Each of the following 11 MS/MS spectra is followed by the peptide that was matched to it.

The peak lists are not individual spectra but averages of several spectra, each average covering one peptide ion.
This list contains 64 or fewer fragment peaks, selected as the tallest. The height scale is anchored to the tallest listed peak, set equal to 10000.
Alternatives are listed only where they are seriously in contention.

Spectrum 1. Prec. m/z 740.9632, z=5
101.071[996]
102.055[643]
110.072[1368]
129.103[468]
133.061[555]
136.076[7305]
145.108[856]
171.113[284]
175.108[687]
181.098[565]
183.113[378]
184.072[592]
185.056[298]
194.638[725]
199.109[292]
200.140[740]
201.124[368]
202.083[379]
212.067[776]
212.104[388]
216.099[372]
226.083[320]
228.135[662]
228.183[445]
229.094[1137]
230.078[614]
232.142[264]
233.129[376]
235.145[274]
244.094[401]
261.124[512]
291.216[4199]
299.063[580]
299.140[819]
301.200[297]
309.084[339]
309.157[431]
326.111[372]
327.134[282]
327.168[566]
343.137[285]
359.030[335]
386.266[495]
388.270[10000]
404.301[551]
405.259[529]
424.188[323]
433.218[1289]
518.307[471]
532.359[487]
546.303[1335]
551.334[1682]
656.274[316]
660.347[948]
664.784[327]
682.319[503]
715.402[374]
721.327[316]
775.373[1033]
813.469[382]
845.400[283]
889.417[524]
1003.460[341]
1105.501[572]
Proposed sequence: (itraq4)-SSNLNDNNNNNLNGTTGLHPYYPTQVYYPK(itraq4)
Reliability: highly likely
Peak assignments:
101.071,immonium Q
110.072,immonium H
136.076,immonium Y
145.108,whole tag
171.113,internal GL
181.098,internal PT-H2O
184.072,internal SN-H2O
194.638,y2++
199.109,internal PT
200.140,internal NL-CO
202.083,internal SN
228.135,internal NL
229.094,internal NN
230.078,internal ND
232.142,b1+
233.129,internal PY-CO
261.124,internal PY
291.216,y1+
299.140,internal YY-CO
309.157,internal PTQ-H2O
327.134,internal YY
327.168,internal PTQ
343.137,internal NNN
388.270,y2+
424.188,internal PYY
433.218,b3+
518.307,a4+
546.303,b4+
551.334,y3+
660.347,b5+
775.373,b6+
813.469,y5+
889.417,b7+
1003.460,b8+

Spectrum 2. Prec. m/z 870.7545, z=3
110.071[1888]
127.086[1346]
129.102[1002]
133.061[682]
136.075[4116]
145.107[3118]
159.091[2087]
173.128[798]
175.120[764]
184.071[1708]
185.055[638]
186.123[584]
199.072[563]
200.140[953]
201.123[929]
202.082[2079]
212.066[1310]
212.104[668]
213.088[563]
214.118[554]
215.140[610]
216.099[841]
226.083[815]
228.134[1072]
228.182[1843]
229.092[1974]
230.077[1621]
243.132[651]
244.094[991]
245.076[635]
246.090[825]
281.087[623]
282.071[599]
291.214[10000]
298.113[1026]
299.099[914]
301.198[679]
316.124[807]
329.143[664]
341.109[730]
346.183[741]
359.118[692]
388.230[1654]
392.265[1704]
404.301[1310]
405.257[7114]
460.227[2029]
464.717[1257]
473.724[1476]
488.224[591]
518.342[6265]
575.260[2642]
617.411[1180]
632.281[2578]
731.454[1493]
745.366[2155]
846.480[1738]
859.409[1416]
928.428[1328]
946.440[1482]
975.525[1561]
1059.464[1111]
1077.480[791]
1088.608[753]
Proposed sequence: (itraq4)-SNNNGINSMMNNSLEDNVLNK(itraq4)
Reliability: almost certain
Peak assignments:
145.107,whole tag
291.214,y1+
298.113,internal NNS-H2O
316.124,internal NNS
329.143,internal DNV
341.109,internal EDN-H2O
346.183,b2+
359.118,internal EDN
388.230,y2-NH3+
405.257,y2+
460.227,b3+
518.342,y3+
617.411,y4+
731.454,y5+
846.480,y6+
928.428,b8-NH3+
975.525,y7+
1059.464,b9-NH3+
1088.608,y8+

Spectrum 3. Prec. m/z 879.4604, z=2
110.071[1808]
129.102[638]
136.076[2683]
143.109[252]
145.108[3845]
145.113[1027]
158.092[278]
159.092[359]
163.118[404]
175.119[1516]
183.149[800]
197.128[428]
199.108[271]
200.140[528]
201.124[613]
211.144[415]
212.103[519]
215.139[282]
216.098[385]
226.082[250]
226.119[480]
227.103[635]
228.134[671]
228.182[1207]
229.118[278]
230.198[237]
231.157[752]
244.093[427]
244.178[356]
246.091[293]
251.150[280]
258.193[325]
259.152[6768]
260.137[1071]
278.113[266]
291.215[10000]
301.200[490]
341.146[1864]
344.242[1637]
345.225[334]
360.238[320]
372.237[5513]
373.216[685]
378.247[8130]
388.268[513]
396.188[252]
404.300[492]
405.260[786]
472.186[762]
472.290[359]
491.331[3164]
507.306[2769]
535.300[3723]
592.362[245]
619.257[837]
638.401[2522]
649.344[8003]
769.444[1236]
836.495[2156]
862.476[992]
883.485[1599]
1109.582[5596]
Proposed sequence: (itraq4)-NLYNPENMFISK(itraq4)
Reliability: almost certain
Peak assignments:
136.076,immonium Y
145.108,whole tag
199.108,internal PE-CO
201.124,internal IS
212.103,internal NP
216.098,internal EN-CO
226.082,internal EN-H2O
227.103,internal PE
231.157,a1+
244.093,internal EN
246.091,internal NM
259.152,b1+
278.113,internal YN
291.215,y1+
341.146,internal NPE
344.242,a2+
360.238,y2-H2O+
372.237,b2+
378.247,y2+
472.186,internal PENM
491.331,y3+
507.306,a3+
535.300,b3+
619.257,internal PENMF
638.401,y4+
649.344,b4+
769.444,y5+
883.485,y6+
1109.582,y8+

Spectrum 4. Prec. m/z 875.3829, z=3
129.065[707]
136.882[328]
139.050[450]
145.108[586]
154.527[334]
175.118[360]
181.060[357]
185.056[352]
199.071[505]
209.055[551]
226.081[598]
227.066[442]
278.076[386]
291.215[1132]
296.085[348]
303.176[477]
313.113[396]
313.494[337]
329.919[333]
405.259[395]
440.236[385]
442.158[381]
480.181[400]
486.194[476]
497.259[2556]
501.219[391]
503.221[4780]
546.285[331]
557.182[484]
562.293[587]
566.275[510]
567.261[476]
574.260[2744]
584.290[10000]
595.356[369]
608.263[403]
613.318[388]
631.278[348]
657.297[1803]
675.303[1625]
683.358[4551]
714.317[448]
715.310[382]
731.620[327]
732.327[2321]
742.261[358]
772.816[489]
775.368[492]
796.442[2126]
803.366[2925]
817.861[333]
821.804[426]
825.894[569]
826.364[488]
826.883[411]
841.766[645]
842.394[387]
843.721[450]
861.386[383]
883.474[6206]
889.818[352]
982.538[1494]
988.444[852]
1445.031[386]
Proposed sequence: (itraq4)-QDDATGAGQDS(ph)ENEVSLVSGHQR
Reliability: almost certain
Peak assignments:
129.065,internal GA
145.108,whole tag
175.118,y1+
303.176,y2+
440.236,y3+
486.194,b3-NH3+
497.259,y4+
503.221,b3+
566.275,y5-H2O+
567.261,y5-NH3+
574.260,b4+
584.290,y5+
613.318,y11++
657.297,b5-H2O+
675.303,b5+
683.358,y6+
714.317,b6-H2O+
715.310,b6-H2O+ isotope
732.327,b6+
775.368,a7+
796.442,y7+
803.366,b7+
883.474,y8+
982.538,y9+
988.444,b9+

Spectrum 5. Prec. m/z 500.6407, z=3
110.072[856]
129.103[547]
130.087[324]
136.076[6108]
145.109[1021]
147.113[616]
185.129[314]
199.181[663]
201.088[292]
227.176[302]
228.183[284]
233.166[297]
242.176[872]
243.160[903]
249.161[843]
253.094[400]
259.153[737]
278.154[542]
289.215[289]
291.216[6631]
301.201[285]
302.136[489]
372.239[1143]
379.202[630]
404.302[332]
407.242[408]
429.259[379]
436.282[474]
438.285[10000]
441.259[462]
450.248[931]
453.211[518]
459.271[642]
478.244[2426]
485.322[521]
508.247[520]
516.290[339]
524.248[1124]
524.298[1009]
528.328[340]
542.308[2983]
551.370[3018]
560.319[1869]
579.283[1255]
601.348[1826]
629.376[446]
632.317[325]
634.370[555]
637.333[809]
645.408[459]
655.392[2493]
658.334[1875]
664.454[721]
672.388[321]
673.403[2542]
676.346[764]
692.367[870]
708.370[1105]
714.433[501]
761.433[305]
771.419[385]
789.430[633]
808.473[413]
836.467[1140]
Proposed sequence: (itraq4)-NISTLYIIFK(itraq4)
Reliability: almost certain
Peak assignments:
136.076,immonium Y
145.109,whole tag
199.181,internal II-CO
227.176,internal II
259.153,b1+
291.216,y1+
372.239,b2+
438.285,y2+
441.259,b3-H2O+
459.271,b3+
542.308,b4-H2O+
551.370,y3+
560.319,b4+
645.408,a5+
655.392,b5-H2O+
664.454,y4+
673.403,b5+
808.473,a6+
836.467,b6+

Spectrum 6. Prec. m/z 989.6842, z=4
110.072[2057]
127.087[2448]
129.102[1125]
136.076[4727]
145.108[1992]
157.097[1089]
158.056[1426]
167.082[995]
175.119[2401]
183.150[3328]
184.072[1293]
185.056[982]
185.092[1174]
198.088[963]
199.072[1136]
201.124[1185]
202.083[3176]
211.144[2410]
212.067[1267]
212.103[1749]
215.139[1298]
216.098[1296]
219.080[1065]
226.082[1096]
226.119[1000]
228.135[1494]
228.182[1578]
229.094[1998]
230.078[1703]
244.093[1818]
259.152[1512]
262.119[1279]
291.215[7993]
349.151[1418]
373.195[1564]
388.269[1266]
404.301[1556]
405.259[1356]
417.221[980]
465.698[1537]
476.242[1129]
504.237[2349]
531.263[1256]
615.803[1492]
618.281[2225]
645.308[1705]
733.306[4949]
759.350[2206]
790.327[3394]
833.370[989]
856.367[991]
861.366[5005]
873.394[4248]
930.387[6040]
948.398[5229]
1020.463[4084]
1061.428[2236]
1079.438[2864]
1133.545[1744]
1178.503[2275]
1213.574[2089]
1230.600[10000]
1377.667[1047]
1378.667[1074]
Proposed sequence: (itraq4)-NNMNDGASMVSNSTTAESGSMFSNFPLFNNNNQNR
Reliability: almost certain
Peak assignments:
145.108,whole tag
175.119,y1+
183.150,internal PL-CO
184.072,internal SN-H2O
198.088,internal GAS-H2O
202.083,internal SN
211.144,internal PL
216.098,internal GAS
219.080,internal SM
229.094,internal NN
230.078,internal ND
244.093,internal DGA
259.152,b1+
262.119,internal NF
349.151,internal FSN
373.195,b2+
417.221,y3+
476.242,a3+
504.237,b3+
531.263,y4+
615.803,y10++
618.281,b4+
645.308,y5+
733.306,b5+
759.350,y6+
790.327,b6+
833.370,a7+
856.367,y7-NH3+
861.366,b7+
873.394,y7+
930.387,b8-H2O+
948.398,b8+
1020.463,y8+
1061.428,b9-H2O+
1079.438,b9+
1133.545,y9+
1178.503,b10+
1213.574,y10-NH3+
1230.600,y10+
1377.667,y11+
1378.667,y11+ isotope

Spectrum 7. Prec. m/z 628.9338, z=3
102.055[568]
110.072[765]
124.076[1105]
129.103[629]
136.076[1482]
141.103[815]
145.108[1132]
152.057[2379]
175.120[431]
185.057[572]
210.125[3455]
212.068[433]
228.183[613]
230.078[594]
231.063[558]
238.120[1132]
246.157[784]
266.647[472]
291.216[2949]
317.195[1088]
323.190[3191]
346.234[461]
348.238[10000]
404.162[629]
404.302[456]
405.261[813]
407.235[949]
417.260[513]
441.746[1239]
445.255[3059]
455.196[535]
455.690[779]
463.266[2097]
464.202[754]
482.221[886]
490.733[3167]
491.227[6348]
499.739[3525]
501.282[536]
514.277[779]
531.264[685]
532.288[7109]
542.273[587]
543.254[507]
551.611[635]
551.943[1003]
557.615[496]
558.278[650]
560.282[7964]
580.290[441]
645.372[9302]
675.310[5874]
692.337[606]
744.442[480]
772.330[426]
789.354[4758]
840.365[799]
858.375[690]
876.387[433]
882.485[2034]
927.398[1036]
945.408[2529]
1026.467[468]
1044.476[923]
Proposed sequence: (itraq4)-TAQDDNSS(ph)VLS(ph)DGK(itraq4)
Reliability: highly likely
Alternatives: (itraq4)-TAQDDNS(ph)SVLS(ph)DGK(itraq4) (less likely)
Positional isomers that this scan does not fully resolve.
Peak assignments (first sequence):
145.108,whole tag
230.078,internal DN
231.063,internal DD
246.157,b1+
266.647,y4-H3PO4++
291.216,y1+
317.195,b2+
323.190,y5-H3PO4++
348.238,y2+
417.260,a3+
445.255,b3+
463.266,y3+
499.739,y8-H3PO4++
532.288,y4-H3PO4+
542.273,b4-H2O+
543.254,b4-NH3+
560.282,b4+
645.372,y5-H3PO4+
675.310,b5+
744.442,y6-H3PO4+
772.330,b6-NH3+
789.354,b6+
858.375,b7-H2O+
876.387,b7+
945.408,b8-H3PO4+
1044.476,b9-H3PO4+

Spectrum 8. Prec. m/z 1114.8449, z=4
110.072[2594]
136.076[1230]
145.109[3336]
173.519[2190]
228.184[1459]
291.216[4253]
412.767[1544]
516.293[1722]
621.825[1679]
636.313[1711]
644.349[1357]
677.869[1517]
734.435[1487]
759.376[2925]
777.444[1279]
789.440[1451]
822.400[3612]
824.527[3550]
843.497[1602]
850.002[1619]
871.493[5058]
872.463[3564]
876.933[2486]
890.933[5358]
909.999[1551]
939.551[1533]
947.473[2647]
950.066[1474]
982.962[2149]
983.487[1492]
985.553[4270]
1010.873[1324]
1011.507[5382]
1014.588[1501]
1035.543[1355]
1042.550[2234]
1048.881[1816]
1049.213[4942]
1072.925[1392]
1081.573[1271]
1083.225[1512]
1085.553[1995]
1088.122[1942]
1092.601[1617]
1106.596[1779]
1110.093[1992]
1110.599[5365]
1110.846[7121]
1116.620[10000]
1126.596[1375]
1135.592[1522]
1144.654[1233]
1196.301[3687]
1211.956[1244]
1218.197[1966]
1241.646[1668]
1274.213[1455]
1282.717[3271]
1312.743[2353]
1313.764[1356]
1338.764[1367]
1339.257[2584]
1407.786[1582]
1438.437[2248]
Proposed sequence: (itraq4)-TESK(itraq4)HPSADLC(cam)EHLQFLFESLK(itraq4)NPYLDNFK(itraq4)K(itraq4)
Reliability: almost certain
Peak assignments:
110.072,immonium H
136.076,immonium Y
145.109,whole tag
291.216,y1+
412.767,y4++
677.869,b10++
734.435,b4+
822.400,b12++
824.527,y4+
843.497,a5+
850.002,y10++
871.493,b5+
890.933,b13++
939.551,y5+
947.473,b14++
950.066,y12++
1010.873,b22+++
1011.507,b15++
1014.588,y13++
1048.881,b23+++
1049.213,b23+++ isotope
1088.122,y14++
1110.599,precursor-NH3++++
1110.846,precursor-NH3++++ isotope
1126.596,b8+
1135.592,b25+++
1144.654,y15++
1218.197,y16++
1241.646,b9+
1312.743,y8+
1313.764,y8+ isotope
1338.764,y18++
1339.257,y18++ isotope

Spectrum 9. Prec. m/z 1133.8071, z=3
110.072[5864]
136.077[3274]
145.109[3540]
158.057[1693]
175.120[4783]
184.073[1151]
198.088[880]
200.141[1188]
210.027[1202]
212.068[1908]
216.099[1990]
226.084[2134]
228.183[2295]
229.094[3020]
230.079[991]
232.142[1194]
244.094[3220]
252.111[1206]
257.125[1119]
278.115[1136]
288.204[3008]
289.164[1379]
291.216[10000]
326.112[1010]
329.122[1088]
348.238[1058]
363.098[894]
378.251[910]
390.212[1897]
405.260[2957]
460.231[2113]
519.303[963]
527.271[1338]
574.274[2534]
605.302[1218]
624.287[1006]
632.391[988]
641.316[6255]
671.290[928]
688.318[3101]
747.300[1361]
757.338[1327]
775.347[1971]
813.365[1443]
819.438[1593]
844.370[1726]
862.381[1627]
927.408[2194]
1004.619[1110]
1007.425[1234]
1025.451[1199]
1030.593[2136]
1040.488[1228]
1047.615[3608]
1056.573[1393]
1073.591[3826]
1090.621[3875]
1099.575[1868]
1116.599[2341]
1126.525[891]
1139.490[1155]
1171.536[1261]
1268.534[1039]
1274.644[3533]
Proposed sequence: (itraq4)-SNNNNSSYNENENIQSC(cam)DMLNGDNHTNR
Reliability: almost certain
Peak assignments:
110.072,immonium H
136.077,immonium Y
145.109,whole tag
175.120,y1+
232.142,b1+
289.164,y2+
363.098,internal SC(cam)D
390.212,y3+
460.231,b3+
527.271,y4+
574.274,b4+
624.287,y5-NH3+
641.316,y5+
671.290,b5-NH3+
688.318,b5+
757.338,b6-H2O+
775.347,b6+
813.365,y7+
844.370,b7-H2O+
862.381,b7+
927.408,y8+
1025.451,b8+
1040.488,y9+
1139.490,b9+
1171.536,y10+
1268.534,b10+

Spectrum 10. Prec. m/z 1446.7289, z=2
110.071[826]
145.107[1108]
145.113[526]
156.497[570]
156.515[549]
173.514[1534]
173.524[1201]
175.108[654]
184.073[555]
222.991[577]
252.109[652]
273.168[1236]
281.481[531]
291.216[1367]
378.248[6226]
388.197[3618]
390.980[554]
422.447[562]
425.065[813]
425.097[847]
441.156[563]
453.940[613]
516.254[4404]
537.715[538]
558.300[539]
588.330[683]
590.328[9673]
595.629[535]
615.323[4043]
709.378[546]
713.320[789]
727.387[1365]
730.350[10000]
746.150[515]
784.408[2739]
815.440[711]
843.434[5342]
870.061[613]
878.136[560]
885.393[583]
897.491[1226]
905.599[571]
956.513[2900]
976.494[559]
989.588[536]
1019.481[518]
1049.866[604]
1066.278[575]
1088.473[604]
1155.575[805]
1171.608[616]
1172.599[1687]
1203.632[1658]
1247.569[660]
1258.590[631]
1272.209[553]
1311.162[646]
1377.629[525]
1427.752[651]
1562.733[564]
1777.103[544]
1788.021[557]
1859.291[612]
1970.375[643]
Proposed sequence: (itraq4)-QDQVDILTDLAAYFEEIGHPDSK(itraq4)
Reliability: almost certain
Peak assignments:
110.071,immonium H
145.107,whole tag
273.168,b1+
291.216,y1+
378.248,y2+
388.197,b2+
516.254,b3+
590.328,y4+
615.323,b4+
709.378,y5-H2O+
713.320,b5-NH3+
727.387,y5+
730.350,b5+
784.408,y6+
815.440,a6+
843.434,b6+
897.491,y7+
956.513,b7+
1155.575,y9+
1172.599,b9+
1427.752,b12+

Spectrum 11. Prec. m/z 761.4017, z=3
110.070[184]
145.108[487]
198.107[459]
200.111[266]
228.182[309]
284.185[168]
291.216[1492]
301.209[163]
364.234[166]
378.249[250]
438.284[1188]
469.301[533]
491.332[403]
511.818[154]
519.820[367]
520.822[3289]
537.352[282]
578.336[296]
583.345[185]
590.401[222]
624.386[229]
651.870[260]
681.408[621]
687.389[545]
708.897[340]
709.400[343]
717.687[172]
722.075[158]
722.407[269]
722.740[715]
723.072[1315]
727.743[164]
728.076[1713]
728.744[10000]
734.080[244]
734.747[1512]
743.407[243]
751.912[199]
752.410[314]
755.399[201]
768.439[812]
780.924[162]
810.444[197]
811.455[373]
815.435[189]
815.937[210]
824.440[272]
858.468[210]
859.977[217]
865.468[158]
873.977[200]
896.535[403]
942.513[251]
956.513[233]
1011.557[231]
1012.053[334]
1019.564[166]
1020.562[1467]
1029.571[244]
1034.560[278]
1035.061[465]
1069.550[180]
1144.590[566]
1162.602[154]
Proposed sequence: (itraq4)-RVS(ph)NVEAFDK(itraq4)SGSVFK(itraq4)
Reliability: almost certain
Peak assignments:
145.108,whole tag
291.216,y1+
301.209,b1+
438.284,y2+
469.301,b3-H3PO4+
511.818,y7-H2O++
520.822,y7++
537.352,y3+
578.336,y8++
583.345,b4-H3PO4+
624.386,y4+
651.870,y9++
681.408,y5+
687.389,y10++
708.897,b10-H3PO4++
709.400,b10-H3PO4++ isotope
728.744,precursor-H3PO4+++
751.912,y11++
752.410,b11-H3PO4++
755.399,precursor-H2O+++
768.439,y6+
780.924,b12-H3PO4++
811.455,b6-H3PO4+
824.440,b13-H3PO4++
858.468,y13++
873.977,b14-H3PO4++
942.513,y15-H3PO4++
1029.571,b8-H3PO4+
1144.590,b9-H3PO4+

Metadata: The biological material was derived from Plasmodium falciparum. The spectra were recorded with HCD fragmentation.